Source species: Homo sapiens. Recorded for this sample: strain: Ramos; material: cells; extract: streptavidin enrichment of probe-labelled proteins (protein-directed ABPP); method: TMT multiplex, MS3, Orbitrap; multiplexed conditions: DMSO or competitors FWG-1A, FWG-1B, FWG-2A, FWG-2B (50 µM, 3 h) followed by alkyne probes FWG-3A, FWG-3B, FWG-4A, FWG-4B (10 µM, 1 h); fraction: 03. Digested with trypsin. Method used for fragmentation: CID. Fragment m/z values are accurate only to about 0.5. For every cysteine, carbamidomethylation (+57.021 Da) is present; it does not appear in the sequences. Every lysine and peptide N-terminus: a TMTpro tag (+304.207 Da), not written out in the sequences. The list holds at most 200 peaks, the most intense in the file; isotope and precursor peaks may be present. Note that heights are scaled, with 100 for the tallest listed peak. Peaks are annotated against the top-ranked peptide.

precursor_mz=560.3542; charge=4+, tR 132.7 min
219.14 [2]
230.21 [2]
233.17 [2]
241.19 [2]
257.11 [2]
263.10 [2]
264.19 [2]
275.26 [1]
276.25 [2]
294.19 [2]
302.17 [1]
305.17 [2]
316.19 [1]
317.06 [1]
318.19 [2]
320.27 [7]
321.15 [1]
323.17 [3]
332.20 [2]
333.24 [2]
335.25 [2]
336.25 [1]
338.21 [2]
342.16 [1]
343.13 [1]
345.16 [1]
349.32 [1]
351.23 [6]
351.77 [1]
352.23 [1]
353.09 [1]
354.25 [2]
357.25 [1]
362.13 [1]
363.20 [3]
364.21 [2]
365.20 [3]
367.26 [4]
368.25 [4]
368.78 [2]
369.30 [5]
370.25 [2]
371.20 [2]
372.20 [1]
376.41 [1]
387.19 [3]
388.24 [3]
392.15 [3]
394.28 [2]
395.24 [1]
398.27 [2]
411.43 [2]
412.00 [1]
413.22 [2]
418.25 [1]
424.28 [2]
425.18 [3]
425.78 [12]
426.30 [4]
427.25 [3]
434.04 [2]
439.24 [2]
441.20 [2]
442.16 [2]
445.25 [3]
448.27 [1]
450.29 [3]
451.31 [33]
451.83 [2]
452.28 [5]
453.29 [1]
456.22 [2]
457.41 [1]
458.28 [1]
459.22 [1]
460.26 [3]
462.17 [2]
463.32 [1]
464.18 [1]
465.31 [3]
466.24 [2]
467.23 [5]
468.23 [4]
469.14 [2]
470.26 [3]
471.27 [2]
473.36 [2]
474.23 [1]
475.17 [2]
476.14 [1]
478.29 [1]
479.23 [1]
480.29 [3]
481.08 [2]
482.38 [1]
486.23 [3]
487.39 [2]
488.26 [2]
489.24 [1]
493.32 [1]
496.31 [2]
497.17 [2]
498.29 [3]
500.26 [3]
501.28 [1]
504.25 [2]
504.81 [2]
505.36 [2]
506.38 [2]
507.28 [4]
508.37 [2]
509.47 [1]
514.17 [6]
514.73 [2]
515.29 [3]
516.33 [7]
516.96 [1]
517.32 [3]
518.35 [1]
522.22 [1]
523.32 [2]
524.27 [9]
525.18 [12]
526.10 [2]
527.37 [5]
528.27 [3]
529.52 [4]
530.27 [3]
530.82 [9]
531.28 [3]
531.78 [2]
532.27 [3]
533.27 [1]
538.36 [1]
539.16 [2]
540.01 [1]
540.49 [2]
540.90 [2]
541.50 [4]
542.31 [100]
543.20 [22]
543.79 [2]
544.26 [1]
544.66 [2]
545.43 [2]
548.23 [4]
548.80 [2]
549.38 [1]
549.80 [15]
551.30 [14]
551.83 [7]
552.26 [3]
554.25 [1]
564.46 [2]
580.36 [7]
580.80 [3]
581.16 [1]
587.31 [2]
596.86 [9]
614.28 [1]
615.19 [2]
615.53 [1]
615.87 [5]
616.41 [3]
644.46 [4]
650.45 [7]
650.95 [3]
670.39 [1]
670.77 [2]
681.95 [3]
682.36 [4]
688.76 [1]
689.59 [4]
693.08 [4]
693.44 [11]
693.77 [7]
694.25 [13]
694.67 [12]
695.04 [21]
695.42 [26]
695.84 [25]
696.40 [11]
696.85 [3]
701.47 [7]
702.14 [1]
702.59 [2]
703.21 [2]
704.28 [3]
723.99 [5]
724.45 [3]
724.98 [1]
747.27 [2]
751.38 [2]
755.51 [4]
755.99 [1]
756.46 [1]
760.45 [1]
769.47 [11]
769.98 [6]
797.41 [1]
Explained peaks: 451.31 is y1, 564.46 is y2, 701.47 is y3, 695.04 is y9++, 425.78 is b2++, 530.82 is b4++, 695.84 is b7++, 769.47 is b8++, 596.86 is b10+++
Putative peptide: KLPIVACFHLK [confident, 99%]
Mods: only the fixed ones | Elemental formula: C87[13C]21H179N19[15N]6O22S | Backbone bonds with an ion: 6 of 10 | Measured neutral mass: 2237.388 Da